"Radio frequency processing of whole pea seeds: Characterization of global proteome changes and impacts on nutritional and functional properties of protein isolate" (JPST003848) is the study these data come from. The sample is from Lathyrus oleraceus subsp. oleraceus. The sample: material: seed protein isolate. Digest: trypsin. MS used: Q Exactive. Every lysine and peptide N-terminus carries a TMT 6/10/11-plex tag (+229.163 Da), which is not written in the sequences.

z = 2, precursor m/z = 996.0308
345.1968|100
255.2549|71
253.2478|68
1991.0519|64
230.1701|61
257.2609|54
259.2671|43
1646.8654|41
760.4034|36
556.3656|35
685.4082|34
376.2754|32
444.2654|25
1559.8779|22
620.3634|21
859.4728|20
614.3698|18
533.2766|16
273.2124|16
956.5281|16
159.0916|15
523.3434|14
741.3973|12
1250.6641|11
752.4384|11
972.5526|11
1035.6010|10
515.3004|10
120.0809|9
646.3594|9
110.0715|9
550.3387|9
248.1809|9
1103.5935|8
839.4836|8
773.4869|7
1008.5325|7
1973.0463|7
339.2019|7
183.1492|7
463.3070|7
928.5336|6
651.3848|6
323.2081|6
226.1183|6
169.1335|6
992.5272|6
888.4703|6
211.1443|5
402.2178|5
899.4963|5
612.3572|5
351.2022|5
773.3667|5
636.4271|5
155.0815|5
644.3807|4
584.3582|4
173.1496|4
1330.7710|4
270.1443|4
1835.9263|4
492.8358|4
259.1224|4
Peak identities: y1 +K 376.2754, y2 +S 463.3070, y3 +S 550.3387, y4 +T 651.3848, y5 +T 752.4384, y6 +F 899.4963, y7 +G 956.5281, y8 +F 1103.5935, y9 +F 1250.6641, y13 1646.8654, b1 +N[Deamidated] 345.1968, b2 +G 402.2178, b4 +PL 612.3572, b5 +E 741.3973, b6 +F 888.4703, a4 584.3582, precursor 1991.0519, imm F 120.0809, cleaved tag 230.1701
Peptide call: N[Deamidated]GPLEFFGFTTSSK (near certain, 99%)
Modified residues: deamidation on N1
Theoretical neutral mass: 1990.0453 Da
Measured neutral mass: 1990.047 Da